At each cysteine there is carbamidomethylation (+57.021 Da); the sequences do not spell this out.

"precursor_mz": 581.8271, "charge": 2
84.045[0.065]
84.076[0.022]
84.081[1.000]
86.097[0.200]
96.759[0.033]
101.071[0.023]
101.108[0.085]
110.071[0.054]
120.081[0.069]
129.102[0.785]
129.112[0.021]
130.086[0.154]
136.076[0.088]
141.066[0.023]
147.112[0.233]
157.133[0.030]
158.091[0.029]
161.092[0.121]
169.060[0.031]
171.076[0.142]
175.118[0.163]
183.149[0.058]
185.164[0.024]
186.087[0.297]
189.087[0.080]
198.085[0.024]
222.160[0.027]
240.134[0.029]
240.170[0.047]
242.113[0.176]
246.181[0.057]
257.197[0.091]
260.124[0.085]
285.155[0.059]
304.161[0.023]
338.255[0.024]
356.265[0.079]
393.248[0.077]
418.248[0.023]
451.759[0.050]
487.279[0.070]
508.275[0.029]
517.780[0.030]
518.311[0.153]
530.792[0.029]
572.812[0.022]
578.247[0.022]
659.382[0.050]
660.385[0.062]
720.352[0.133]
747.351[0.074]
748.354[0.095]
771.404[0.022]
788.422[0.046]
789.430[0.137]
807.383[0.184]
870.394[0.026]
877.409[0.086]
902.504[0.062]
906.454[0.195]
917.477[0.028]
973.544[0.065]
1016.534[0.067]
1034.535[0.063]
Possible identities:
1. KKVSPDDFVK [0.99]
Chemical formula: C53H87N13O16 | Mass error: +0.2 ppm | Share of listed intensity explained: 54% | Backbone bonds with an ion: 8 of 9 | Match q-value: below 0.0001 | Protein match: Hydroxymethylglutaryl-CoA synthase (TRIADDRAFT_27878, B3S1Q3) | Observed mass: 1161.640 Da
Annotation: 84.081: imm(K-NH3), 129.102: y1-H2O, 147.112: y1, 906.454: y8, 807.383: y7, 130.086: y1-NH3, 720.352: y6, 257.197: b2, 101.108: a1, 356.265: b3, 393.248: y3, 120.081: imm(F), 1016.534: b9, 1034.535: y9, 246.181: y2, 240.170: b2-NH3, 517.780: y9 2+, 508.275: y4, 917.477: b8, 338.255: b3-H2O, 572.812: prec-H2O 2+

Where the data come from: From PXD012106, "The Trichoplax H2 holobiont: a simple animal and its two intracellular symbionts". organism=Trichoplax sp. H2. Recorded for this sample: material: whole animals. Protease used: trypsin. The mass spectrometer used was Q Exactive, with HCD as the fragmentation method.